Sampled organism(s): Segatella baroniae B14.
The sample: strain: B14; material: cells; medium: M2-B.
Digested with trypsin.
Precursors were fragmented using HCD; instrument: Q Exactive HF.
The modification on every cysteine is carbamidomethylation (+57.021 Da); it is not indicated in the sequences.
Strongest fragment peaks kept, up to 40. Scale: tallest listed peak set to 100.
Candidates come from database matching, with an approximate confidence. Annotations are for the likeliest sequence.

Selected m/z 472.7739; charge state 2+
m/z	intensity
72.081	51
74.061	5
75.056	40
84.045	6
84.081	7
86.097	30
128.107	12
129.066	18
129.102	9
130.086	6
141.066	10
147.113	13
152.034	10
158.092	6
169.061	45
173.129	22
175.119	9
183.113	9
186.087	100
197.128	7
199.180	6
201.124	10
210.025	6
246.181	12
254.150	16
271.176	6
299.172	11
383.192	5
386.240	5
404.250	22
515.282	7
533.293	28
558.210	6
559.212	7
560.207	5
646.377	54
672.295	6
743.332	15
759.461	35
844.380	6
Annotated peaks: 72.081 (imm(V)); 74.061 (imm(T)); 84.045 (imm(E-H2O)); 84.081 (imm(K-NH3)); 86.097 (imm(L/I)); 129.102 (y1-H2O); 130.086 (y1-NH3); 147.113 (y1); 158.092 (a2); 169.061 (b2-NH3); 173.129 (int. TV-CO); 183.113 (int. TV-H2O); 186.087 (b2); 201.124 (int. TV); 246.181 (y2); 271.176 (a3); 299.172 (b3); 386.240 (y4-H2O); 404.250 (y4); 515.282 (y5-H2O); 533.293 (y5); 646.377 (y6); 759.461 (y7)
Best match: GQILEGTVK (99%)
PTMs: none
Formula: C41H73N11O14
Precursor error: -0.6 ppm
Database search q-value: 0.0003
Source protein: Small ribosomal subunit protein bS1 (PBR_2594, D8DYU9)
Location: 213-221
Species: Segatella baroniae
Observed mass: 943.533 Da
Residues the ladder does not order: G1-Q2, G6-T7